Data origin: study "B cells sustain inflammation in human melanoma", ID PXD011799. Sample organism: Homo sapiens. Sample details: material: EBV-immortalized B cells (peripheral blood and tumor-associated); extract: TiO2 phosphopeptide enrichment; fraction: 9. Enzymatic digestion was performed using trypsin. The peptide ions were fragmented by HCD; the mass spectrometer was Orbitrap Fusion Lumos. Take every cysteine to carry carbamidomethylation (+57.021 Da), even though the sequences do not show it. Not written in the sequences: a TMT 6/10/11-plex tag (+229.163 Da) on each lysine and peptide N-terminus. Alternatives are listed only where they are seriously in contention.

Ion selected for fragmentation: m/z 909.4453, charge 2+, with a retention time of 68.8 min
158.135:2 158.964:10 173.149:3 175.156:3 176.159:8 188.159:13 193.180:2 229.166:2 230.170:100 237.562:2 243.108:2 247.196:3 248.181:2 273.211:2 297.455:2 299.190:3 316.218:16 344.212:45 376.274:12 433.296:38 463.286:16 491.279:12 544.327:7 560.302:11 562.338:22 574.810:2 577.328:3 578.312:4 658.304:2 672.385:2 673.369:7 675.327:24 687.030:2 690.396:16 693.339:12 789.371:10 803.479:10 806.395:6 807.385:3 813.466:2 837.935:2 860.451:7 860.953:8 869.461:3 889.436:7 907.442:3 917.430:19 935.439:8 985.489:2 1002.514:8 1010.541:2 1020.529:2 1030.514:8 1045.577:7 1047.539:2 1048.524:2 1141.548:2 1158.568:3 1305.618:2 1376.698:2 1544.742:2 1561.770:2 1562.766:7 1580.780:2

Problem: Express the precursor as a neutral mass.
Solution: By the relation M = (m/z − 1.00728) × 2, M is 1816.876 Da.

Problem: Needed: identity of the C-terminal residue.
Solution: K = lysine.

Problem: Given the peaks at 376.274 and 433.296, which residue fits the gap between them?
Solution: Gap of 57.022 observed, consistent with residue mass 57.021 for glycine (G).

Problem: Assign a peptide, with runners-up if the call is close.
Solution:
1. NFS[Phospho]DNQLQEGK - near certain

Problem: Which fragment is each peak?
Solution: whole tag (230.170) | b1 (344.212) | y2 (433.296) | b4-H3PO4 (675.327) | y3 (562.338) | b6-H3PO4 (917.430) | y4 (690.396) | a1 (316.218) | a2 (463.286) | b2 (491.279) | y1 (376.274) | b3-H3PO4 (560.302) | b5-H3PO4 (789.371) | y5 (803.479) | b7-H3PO4 (1030.514) | precursor-H3PO4(2+)+i (860.953) | y3-H2O (544.327) | y4-NH3 (673.369) | precursor-H3PO4(2+) (860.451) | y7 (1045.577) | b8-H3PO4 (1158.568) | y4-H2O (672.385) | y10-H3PO4 (1376.698) | internal NQ (243.108)

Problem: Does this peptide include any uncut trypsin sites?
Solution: The peptide contains none.

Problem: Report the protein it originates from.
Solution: Transgelin-2 (TAGLN2, P37802), residues 161 to 171.

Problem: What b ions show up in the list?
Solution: b1 and b2.